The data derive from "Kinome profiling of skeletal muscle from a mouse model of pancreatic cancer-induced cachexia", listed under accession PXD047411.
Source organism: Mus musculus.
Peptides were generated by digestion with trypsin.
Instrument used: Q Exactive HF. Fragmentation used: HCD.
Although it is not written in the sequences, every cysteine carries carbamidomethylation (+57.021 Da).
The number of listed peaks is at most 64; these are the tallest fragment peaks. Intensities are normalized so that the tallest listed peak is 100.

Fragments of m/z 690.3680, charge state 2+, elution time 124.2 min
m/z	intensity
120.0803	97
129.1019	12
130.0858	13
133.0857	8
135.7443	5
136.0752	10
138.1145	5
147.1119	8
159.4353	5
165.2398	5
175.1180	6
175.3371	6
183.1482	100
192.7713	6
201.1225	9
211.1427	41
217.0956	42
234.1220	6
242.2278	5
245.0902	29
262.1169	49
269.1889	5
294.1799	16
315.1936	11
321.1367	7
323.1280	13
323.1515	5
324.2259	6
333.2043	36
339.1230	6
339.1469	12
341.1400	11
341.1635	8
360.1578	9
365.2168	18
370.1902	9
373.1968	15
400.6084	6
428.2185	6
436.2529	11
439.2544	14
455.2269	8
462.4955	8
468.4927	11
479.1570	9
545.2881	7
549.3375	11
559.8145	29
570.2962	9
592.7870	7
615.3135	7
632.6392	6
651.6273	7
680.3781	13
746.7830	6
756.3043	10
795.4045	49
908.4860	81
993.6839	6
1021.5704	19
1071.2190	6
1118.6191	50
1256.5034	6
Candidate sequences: {"FNPILDMLAAFK": "99%"}
Modified residues: none
Share of listed intensity explained: 66%
Bonds covered: 10 of 11
Protein's organism: Mus musculus
Precursor neutral mass: 1378.721 Da
Peak labels:
120.0803	imm(F)
129.1019	y1-H2O
130.0858	y1-NH3
147.1119	y1
183.1482	internal PI-CO
211.1427	internal PI
234.1220	a2
245.0902	b2-NH3
262.1169	b2
294.1799	y2
324.2259	internal PIL
360.1578	internal LDM
365.2168	y3
436.2529	y4
439.2544	internal PILD
455.2269	b4-NH3
549.3375	y5
559.8145	y10 2+
570.2962	internal PILDM
680.3781	y6
795.4045	y7
908.4860	y8
1021.5704	y9
1118.6191	y10